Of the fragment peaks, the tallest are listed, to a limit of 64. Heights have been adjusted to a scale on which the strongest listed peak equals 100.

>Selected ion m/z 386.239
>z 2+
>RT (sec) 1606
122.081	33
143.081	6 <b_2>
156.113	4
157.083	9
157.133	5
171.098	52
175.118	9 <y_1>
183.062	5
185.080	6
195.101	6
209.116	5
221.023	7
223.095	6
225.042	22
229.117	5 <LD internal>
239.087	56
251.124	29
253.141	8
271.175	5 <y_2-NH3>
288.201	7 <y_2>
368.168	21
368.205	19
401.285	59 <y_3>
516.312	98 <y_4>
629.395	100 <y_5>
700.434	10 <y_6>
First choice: AALDLLR
Reliability: 99%
Mods: none
Molecular formula: C34H62N10O10
Theoretical neutral mass: 770.4650 Da
Explained intensity: 50%
Organism: Spironucleus salmonicida
Order not fixed by the main ion series: none

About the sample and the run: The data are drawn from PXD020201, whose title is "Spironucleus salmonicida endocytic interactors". Sample: Spironucleus salmonicida. The study looks at the endocytic system of Giardia lamblia and related metamonads, including clathrin heavy chain (CHC) and light chain across lineages. For Spironucleus salmonicida, HA-tagged CHC interactors were identified by native (non-cross-linked) co-immunoprecipitation, with co-IPs from non-transgenic wild-type parasites as controls. Experimental condition: extract: native anti-HA co-immunoprecipitation eluate. Protease: trypsin. Analysis was carried out on Orbitrap Fusion Lumos.